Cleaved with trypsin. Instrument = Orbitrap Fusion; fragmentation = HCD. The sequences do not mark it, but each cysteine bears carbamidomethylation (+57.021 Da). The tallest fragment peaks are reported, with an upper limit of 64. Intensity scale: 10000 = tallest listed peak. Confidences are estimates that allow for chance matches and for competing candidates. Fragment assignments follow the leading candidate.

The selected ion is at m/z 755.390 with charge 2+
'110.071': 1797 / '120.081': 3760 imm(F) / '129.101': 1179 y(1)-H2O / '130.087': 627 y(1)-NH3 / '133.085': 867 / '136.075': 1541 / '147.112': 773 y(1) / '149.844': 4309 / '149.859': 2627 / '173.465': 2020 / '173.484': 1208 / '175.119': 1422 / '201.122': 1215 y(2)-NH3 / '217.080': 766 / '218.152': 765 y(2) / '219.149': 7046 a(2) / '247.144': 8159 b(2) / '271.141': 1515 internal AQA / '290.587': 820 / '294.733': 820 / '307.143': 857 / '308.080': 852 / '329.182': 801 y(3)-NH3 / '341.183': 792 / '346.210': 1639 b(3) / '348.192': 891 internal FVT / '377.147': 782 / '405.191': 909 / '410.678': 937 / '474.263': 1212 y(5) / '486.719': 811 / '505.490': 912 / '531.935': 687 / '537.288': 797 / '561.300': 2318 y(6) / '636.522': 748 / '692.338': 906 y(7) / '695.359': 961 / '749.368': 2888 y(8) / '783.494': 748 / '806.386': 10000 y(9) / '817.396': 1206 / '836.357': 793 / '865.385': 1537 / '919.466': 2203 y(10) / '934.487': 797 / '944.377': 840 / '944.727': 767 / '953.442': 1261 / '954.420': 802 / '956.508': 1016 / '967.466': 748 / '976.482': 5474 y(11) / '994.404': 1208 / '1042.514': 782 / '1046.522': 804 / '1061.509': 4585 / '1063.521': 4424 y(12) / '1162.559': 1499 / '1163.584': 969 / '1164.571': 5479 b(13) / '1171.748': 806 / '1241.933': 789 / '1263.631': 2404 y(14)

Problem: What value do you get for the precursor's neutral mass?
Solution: The neutral mass is 1508.765 Da, from (m/z − 1.00728) × 2.

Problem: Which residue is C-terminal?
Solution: Lysine, K.

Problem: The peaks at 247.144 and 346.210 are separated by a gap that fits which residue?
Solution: The gap equals 99.066 and corresponds to valine (V), which has a residue mass of 99.068.

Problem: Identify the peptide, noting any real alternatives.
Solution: VFVTSGLGGMSGAQAK (confidence 99%)